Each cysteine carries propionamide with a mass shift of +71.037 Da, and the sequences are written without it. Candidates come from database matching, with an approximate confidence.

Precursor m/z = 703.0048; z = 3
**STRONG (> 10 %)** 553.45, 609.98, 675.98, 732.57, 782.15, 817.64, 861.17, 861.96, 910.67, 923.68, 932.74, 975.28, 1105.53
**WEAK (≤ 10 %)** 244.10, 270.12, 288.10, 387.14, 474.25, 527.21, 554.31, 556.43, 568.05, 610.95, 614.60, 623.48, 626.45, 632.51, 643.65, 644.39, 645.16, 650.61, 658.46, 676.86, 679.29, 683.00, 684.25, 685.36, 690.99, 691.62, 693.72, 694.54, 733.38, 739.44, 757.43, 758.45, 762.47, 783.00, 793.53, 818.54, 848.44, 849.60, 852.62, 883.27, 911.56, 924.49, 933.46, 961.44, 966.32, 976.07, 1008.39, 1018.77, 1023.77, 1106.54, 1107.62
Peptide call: ASEVSAVLSEHGFSEM(ox)SVPK, secure, 99%
Mods: oxidation on M16 | Chemical formula: C90H143N23O33S | Backbone bonds with an ion: 12 of 19 | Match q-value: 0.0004
Interpreted peaks:
244.10,y2
270.12,b3-18
288.10,b3
387.14,b4
474.25,b5
568.05,y10^2
626.45,b7-18
632.51,y11^2
644.39,b7
675.98,y12^2
732.57,y13^2
739.44,b8-18
757.43,b8
758.45,b8+i
782.15,y14^2
793.53,y7
817.64,y15^2
861.17,y16^2
910.67,y17^2
923.68,b18-18^2
932.74,b18^2
975.28,y18^2
1018.77,y19^2

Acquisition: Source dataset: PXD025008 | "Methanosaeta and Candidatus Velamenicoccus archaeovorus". Digest: trypsin. Spectra were acquired by CID fragmentation; the instrument was LTQ Orbitrap Velos. Fragments were measured at unit resolution, so match them within 0.5 m/z.